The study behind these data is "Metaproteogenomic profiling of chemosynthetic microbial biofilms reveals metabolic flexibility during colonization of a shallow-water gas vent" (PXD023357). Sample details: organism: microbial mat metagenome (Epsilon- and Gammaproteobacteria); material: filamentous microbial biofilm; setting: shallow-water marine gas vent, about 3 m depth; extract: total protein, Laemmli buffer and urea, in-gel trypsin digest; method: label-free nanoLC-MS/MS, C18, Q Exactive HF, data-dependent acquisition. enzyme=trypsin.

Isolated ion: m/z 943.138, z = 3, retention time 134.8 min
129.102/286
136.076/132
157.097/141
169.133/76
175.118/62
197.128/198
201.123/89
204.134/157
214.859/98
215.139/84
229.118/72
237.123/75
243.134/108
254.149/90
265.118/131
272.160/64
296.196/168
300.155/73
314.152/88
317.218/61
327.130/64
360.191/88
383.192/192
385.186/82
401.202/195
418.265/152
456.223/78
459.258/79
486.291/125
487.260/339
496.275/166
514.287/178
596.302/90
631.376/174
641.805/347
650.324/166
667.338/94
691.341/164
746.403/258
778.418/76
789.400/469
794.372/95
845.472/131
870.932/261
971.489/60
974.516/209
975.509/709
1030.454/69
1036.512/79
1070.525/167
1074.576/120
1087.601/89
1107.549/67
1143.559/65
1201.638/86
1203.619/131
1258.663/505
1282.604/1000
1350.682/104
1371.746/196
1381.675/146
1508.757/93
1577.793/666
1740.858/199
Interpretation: GVLN[Deamidated]GTAAAMTVYPVVPDYEKYPGTGR, 70%
Peaks accounted for: 1282.604: y11; 1577.793: y14; 789.400: y14²⁺; 641.805: y11²⁺; 487.260: y5; 129.102: a2; 870.932: y15²⁺; 1740.858: y15; 197.128: internal PV; 296.196: internal PVV; 1070.525: y9; 650.324: y6; 691.341: y12²⁺; 1381.675: y12; 157.097: b2; 136.076: Imm-Y; 667.338: b8-H2O; 596.302: b7-H2O; 201.123: internal TV; 360.191: internal VYP; 1036.512: y18²⁺; 459.258: internal VYPV; 169.133: internal PV-CO; 778.418: y7; 229.118: internal LN[Deamidated]; 1107.549: y20²⁺; 175.118: y1